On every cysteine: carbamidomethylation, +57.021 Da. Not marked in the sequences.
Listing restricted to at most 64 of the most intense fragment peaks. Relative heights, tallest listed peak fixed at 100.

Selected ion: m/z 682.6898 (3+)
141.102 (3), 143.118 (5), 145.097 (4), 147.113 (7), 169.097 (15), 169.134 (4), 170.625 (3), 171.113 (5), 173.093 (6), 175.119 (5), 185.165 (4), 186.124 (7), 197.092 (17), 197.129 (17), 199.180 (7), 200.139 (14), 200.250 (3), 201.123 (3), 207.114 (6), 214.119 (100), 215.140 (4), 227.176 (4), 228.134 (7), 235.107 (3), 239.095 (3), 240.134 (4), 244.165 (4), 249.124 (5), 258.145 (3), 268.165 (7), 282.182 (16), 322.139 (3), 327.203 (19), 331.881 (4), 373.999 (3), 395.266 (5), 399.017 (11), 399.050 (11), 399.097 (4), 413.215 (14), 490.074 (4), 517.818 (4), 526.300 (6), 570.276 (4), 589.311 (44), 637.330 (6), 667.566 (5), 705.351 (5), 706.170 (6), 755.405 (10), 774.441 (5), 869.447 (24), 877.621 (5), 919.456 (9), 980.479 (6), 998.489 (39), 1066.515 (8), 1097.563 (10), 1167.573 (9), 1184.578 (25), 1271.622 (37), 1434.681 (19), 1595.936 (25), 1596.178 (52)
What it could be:
1. VNIITAYSSVENTQLHEK | almost certain, 99%
Elemental formula: C89H144N24O31 | Calculated mass: 2045.0429 Da | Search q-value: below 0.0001 | Order taken from the database: V1-N2, I4-A6, T13-Q14, H16-E17
Identified fragments: 147.113 (y1 +K), 413.215 (y3 +HE), 207.114 (y3²⁺), 526.300 (y4 +L), 755.405 (y6 +TQ), 869.447 (y7 +N), 998.489 (y8 +E), 1097.563 (y9 +V), 1184.578 (y10 +S), 1271.622 (y11 +S), 1434.681 (y12 +Y), 214.119 (b2 +VN), 327.203 (b3 +I), 258.145 (y2-H2O), 637.330 (y5-NH3), 980.479 (y8-H2O), 1167.573 (y10-NH3), 197.092 (b2-NH3), 186.124 (a2), 145.097 (internal TA-CO), 173.093 (internal TA), 197.129 (internal IT-H2O), 199.180 (internal II-CO), 200.139 (internal NI-CO), 215.140 (internal IT), 227.176 (internal II), 228.134 (internal NI), 235.107 (internal AY), 322.139 (internal AYS)

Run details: The biological source of the sample is Schistosoma mansoni. Experimental condition: material: esophageal fragment; time: adult, 45 days after mouse infection. Digestion: trypsin.